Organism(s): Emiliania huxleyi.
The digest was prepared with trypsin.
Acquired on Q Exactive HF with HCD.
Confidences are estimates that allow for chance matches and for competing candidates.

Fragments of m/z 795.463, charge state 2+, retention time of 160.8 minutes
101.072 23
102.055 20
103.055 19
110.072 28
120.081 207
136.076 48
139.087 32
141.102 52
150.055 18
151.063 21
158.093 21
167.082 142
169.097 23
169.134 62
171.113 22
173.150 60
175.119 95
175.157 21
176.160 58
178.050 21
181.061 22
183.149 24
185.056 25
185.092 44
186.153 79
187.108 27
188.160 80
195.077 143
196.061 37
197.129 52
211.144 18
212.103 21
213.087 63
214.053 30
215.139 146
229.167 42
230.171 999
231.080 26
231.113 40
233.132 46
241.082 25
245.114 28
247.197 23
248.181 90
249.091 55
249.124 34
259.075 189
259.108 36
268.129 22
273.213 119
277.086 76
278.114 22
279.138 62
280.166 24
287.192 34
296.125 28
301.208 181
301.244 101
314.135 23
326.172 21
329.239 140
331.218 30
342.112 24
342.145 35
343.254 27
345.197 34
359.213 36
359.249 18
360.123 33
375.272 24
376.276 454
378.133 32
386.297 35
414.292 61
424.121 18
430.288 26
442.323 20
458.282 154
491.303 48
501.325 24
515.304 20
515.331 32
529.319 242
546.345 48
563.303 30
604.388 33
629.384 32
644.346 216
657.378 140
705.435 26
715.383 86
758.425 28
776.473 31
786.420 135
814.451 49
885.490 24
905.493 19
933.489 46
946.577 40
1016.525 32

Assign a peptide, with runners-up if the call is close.
[+229.1629]-ALDDAVATLDK[+229.1629] [near certain]

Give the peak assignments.
230.171	whole tag
273.213	a1
301.208	b1
359.249	y1-NH3
376.276	y1
386.297	a2
414.292	b2
491.303	y2
501.325	a3
529.319	b3
604.388	y3
644.346	b4
705.435	y4
715.383	b5
776.473	y5
814.451	b6
885.490	b7
946.577	y7

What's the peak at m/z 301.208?
The ion at m/z 301.208 is b1, corresponding to the first residue (A), charge 1+.

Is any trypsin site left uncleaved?
Count: 0.